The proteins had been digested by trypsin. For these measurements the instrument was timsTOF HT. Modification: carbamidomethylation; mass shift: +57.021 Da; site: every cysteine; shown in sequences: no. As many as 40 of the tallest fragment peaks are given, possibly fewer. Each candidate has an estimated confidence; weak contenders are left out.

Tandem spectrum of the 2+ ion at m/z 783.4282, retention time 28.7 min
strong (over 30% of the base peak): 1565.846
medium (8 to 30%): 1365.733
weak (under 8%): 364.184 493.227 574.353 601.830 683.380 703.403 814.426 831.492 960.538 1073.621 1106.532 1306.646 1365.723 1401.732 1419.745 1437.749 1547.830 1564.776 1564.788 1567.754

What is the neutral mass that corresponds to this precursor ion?
1564.842 Da = 2 × (m/z − 1.00728).

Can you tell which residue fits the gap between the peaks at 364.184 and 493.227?
The step is 129.043; glutamate (E) has residue mass 129.043 and matches it.

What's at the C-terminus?
Lysine (K)

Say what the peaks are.
y5 (574.353) | y6 +E (703.403) | y7 +K (831.492) | y8 +E (960.538) | y9 +L (1073.621) | y10²⁺ +E (601.830) | y11 +Y (1365.723) | y11²⁺ (683.380) | b3 +SIY (364.184) | b4 +E (493.227) | b11 (1306.646) | b12 +L (1419.745) | b12-H2O (1401.732) | precursor (1565.846)

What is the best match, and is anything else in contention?
* SIYELEKEEGKLK | near certain

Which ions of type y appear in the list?
y5, y6, y7, y8, y9, y10 and y11.

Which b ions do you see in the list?
b3, b4, b11 and b12.

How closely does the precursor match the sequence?
Theoretical m/z = 783.4247, thus error = +4.5 ppm.